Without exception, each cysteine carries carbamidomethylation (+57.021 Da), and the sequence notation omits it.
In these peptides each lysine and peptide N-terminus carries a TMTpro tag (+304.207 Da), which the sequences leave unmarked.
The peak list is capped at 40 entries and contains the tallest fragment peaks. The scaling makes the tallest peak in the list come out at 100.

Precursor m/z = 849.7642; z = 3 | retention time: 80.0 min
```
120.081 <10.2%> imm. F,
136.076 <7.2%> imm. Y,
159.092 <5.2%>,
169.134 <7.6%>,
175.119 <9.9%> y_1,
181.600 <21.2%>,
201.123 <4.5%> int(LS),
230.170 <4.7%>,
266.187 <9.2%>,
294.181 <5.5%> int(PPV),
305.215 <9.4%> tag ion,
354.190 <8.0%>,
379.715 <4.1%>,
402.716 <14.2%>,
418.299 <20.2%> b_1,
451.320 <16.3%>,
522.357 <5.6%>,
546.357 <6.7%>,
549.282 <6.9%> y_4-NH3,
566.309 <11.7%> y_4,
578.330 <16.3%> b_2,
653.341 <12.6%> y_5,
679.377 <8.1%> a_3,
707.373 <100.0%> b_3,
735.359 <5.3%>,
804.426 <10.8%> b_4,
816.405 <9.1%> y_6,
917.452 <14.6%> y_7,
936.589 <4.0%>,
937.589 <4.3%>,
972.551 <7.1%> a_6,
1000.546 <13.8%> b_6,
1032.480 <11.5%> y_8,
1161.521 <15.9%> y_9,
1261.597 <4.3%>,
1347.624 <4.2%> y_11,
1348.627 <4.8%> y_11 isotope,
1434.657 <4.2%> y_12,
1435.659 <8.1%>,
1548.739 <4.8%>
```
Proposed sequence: LCEPPVLSSVEDTYSPFFR, 99%
Mods: only the fixed ones
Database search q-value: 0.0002
From protein: Zinc finger CCCH domain-containing protein 14 (Zc3h14, Q8BJ05)
Neutral mass: 2546.271 Da
Residues the ladder does not order: P5-V6, S9-V10, P16-F18

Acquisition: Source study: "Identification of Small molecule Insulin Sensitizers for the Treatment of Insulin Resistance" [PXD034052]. Taxon: Mus musculus. Recorded for this sample: multiplex: pooled TMTpro-16plex channels of mixed experimental conditions. Digestion protease: trypsin. Instrument used: Orbitrap Eclipse. Fragmentation used: HCD.